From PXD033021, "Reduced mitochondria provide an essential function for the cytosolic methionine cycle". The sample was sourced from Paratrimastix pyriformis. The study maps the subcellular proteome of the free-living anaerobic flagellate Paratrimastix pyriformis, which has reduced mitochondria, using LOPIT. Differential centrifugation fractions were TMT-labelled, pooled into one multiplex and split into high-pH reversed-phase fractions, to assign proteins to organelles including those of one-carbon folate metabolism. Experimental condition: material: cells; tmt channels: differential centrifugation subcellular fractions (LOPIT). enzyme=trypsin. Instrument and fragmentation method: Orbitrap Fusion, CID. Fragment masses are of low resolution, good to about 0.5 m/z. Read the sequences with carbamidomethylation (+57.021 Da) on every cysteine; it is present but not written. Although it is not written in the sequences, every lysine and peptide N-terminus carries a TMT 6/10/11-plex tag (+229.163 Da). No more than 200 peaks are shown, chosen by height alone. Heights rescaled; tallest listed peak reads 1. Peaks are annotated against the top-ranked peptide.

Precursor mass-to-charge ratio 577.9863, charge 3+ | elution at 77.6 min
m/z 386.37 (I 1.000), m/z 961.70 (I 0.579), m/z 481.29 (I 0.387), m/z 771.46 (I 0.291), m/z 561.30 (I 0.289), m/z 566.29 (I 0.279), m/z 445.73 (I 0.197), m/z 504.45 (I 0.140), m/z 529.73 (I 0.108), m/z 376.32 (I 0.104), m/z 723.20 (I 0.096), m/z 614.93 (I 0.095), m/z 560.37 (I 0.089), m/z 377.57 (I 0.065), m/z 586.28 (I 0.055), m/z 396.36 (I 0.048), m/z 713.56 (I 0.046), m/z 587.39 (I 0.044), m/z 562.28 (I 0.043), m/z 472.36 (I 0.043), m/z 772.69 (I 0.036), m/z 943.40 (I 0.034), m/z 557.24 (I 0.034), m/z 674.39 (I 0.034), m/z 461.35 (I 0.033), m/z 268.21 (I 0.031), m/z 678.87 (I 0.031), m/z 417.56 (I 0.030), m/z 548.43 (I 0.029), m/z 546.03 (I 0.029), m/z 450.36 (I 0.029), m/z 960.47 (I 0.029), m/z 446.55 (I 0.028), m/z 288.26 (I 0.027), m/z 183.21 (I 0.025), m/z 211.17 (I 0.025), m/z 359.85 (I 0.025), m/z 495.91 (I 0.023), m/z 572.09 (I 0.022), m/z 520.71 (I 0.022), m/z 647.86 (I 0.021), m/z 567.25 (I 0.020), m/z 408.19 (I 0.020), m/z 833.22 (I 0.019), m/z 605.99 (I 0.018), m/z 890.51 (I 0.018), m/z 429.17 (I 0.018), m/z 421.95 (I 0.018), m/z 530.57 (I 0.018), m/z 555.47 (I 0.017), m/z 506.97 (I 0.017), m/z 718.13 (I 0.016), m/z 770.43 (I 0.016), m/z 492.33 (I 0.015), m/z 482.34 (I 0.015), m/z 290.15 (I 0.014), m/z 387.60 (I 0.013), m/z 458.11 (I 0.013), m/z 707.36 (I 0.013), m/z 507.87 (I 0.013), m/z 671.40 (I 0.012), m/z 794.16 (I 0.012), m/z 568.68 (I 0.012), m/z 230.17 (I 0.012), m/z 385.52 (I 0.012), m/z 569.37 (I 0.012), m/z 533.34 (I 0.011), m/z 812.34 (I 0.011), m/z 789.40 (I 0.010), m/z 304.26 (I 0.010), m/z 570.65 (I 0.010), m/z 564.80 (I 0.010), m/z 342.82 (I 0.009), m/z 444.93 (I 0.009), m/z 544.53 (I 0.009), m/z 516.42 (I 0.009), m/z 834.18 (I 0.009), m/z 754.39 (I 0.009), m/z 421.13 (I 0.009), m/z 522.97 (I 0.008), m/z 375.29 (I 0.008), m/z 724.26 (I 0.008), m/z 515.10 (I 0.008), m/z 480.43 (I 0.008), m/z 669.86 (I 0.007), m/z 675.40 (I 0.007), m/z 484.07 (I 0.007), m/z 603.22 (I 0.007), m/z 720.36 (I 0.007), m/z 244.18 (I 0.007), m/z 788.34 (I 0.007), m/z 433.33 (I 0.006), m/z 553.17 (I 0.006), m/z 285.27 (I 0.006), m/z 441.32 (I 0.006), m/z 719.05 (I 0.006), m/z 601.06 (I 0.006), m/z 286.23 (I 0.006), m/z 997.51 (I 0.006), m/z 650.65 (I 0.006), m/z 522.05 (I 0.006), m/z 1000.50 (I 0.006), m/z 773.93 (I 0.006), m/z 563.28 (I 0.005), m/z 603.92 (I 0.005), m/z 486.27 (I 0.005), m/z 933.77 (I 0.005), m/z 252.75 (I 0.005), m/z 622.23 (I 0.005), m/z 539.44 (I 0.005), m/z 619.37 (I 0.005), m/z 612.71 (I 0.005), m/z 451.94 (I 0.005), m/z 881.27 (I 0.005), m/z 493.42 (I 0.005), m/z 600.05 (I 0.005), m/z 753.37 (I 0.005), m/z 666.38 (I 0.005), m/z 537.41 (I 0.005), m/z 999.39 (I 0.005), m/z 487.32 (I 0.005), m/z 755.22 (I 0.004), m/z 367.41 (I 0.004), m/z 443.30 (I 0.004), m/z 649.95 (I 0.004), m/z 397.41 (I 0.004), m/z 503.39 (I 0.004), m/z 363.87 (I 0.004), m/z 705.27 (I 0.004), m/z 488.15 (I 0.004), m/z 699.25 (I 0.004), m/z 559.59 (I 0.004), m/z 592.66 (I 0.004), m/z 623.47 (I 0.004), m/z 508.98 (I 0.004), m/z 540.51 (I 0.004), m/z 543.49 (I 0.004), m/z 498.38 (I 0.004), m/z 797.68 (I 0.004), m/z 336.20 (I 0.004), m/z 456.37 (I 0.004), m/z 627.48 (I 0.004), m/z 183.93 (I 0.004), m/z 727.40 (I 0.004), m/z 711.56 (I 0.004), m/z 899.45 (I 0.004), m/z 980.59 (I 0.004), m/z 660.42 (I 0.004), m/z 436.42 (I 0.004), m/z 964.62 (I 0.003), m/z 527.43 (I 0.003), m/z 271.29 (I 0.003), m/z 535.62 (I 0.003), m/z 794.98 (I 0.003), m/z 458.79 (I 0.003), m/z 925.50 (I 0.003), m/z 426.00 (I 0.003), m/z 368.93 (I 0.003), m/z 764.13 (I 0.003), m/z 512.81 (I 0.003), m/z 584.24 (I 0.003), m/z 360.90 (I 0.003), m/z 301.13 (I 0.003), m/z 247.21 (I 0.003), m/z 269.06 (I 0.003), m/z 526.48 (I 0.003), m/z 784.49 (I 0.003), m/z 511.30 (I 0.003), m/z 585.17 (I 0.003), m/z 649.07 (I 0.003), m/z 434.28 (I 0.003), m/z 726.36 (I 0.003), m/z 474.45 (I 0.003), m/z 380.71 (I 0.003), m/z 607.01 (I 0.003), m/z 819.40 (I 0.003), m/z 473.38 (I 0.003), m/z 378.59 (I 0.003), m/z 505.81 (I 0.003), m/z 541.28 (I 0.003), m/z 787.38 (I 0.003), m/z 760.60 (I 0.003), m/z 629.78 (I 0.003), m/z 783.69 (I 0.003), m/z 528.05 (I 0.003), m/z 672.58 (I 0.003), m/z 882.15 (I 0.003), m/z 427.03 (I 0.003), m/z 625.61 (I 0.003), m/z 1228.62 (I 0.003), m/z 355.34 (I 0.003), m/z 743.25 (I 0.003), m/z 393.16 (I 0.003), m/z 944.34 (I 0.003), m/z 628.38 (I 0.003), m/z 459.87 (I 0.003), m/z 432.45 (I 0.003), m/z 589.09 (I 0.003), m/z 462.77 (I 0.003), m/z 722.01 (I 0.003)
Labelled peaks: 376.32 y1 +K, 504.45 y2 +Q, 561.30 y3 +G, 674.39 y4 +L, 771.46 y5 +P, 386.37 y5++, 450.36 y7++ +GA, 445.73 b7++, 961.70 b8 +A, 481.29 b8++, 529.73 b9++ +P, 586.28 b10++ +L, 614.93 b11++ +G, 678.87 b12++ +Q, 943.40 b8-H2O, 472.36 b8-H2O++, 572.09 precursor-H2O+++, 562.28 y3 isotope, 675.40 y4 isotope, 944.34 b8-H2O isotope
Candidate: AQSAMN[Deamidated]GAPLGQK
Confidence in the match: high, 98%
PTMs: deamidation on N6 | Formula: C68[13C]8H128N18[15N]2O23S | Calculated monoisotopic mass: 1730.9391 Da | Precursor mass error: -1.2 ppm | Bond coverage: 7 of 12 | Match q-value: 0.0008 | Protein: Polyadenylate-binding protein (PAPYR_3454, A0ABQ8UML7) | Protein's organism: Paratrimastix pyriformis | Precursor neutral mass: 1730.937 Da